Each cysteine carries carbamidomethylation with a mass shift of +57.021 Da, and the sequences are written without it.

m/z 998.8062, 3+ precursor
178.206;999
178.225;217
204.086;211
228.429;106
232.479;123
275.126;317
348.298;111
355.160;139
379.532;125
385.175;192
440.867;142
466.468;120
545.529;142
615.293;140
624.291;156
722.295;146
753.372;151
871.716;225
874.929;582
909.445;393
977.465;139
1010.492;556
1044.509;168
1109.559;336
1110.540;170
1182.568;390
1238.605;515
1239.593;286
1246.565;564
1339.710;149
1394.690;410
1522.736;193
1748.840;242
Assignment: HHQGPM[+15.9949]NLLSDPEQGVEVTGQYEREK (confidence 90%)
PTMs: oxidation on M6
Monoisotopic mass: 2993.3937 Da
Explained intensity: 56%
Measured neutral mass: 2993.397 Da
Ion assignments: 909.445 y7 | 1010.492 y8 | 1109.559 y9 | 1238.605 y10 | 1394.690 y12 | 1748.840 y15 | 874.929 y15²⁺ | 275.126 b2 | 1044.509 b9 | 1246.565 b11 | 753.372 y13-NH3²⁺ | 385.175 b3-H2O | 1182.568 b11-CH4SO | 355.160 internal PEQ

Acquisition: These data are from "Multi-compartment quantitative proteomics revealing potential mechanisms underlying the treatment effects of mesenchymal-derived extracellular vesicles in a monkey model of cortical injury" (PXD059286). Organism(s): Macaca mulatta. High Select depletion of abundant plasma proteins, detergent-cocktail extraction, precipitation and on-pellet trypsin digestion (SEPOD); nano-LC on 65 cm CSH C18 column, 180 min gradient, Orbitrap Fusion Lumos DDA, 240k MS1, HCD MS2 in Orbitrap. The proteins had been digested by trypsin. Acquired on Orbitrap Fusion Lumos with HCD.